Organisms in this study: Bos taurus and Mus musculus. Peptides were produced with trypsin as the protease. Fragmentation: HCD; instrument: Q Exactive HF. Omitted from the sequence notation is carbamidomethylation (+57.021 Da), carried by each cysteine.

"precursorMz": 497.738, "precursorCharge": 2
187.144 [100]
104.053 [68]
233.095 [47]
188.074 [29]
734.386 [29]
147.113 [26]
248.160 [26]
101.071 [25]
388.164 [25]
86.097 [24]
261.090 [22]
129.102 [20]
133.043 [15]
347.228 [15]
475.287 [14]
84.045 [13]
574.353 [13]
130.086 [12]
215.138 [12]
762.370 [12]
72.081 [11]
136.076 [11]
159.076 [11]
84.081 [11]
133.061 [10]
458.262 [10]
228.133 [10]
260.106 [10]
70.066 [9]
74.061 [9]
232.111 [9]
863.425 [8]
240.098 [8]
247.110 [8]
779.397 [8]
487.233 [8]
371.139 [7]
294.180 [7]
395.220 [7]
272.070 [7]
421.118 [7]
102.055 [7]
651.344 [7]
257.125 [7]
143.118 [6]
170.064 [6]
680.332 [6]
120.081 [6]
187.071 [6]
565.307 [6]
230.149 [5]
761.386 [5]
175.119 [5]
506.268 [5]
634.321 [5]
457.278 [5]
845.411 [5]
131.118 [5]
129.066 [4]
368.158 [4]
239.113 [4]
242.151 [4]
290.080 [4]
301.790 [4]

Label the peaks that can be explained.
147.113 -> y(1), 248.160 -> y(2), 347.228 -> y(3), 475.287 -> y(4), 574.353 -> y(5), 734.386 -> y(6), 863.425 -> y(7), 261.090 -> b(2), 421.118 -> b(3), 129.102 -> y(1)-H2O, 130.086 -> y(1)-NH3, 230.149 -> y(2)-H2O, 457.278 -> y(4)-H2O, 458.262 -> y(4)-NH3, 845.411 -> y(7)-H2O, 233.095 -> a(2), 388.164 -> int(CVQ), 487.233 -> int(CVQV), 72.081 -> Imm-V, 74.061 -> Imm-T, 84.045 -> Imm-E-H2O, 84.081 -> Imm-K-NH3, 101.071 -> Imm-Q, 102.055 -> Imm-E, 104.053 -> Imm-M, 133.043 -> Imm-C(cam)

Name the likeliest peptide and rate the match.
MECVQVTK
Certainty: 0.99
Not ruled out: none

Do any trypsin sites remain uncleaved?
No.

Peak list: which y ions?
y1, y2, y3, y4, y5, y6 and y7.

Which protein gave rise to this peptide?
ATP-dependent 6-phosphofructokinase, muscle type (PFKM, Q0IIG5, Bos taurus), residues 348 to 355 (shared; other genes: 2).